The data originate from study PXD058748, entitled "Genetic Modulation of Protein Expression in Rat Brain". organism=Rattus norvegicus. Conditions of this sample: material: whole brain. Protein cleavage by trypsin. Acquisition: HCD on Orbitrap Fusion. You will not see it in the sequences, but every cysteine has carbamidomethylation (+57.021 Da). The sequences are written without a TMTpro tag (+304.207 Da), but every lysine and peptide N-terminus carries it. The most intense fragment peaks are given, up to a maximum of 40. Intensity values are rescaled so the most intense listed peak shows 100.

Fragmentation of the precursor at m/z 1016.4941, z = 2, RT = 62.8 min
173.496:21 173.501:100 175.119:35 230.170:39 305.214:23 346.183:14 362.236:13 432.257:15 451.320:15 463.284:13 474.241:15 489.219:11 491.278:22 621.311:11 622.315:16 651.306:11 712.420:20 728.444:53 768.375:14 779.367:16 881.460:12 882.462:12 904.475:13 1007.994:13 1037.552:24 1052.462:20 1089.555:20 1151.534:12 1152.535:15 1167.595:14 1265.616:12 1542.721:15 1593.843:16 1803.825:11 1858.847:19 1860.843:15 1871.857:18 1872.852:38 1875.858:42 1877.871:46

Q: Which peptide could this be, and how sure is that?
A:
1. GECQSEGVLFFQGNR (0.99)

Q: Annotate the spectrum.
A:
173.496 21 ?
173.501 100 ?
175.119 35 y1
230.170 39 ?
305.214 23 cleaved tag
346.183 14 y3
362.236 13 b1
432.257 15 ?
451.320 15 ?
463.284 13 a2
474.241 15 y4
489.219 11 ?
491.278 22 b2
621.311 11 y5
622.315 16 ?
651.306 11 b3
712.420 20 ?
728.444 53 ?
768.375 14 y6
779.367 16 b4
881.460 12 y7
882.462 12 y7 13C
904.475 13 ?
1007.994 13 ?
1037.552 24 y9
1052.462 20 b7
1089.555 20 ?
1151.534 12 b8
1152.535 15 b8 13C
1167.595 14 ?
1265.616 12 ?
1542.721 15 ?
1593.843 16 ?
1803.825 11 ?
1858.847 19 ?
1860.843 15 ?
1871.857 18 ?
1872.852 38 ?
1875.858 42 ?
1877.871 46 ?

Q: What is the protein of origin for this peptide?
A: Hemopexin (Hpx, P20059), residues 151 to 165.

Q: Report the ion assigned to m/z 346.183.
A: It is y3 at m/z 346.183: the last 3 residues (GNR), charge 1+.

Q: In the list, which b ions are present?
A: b1, b2, b3, b4, b7 and b8.

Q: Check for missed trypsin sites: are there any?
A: Zero missed sites.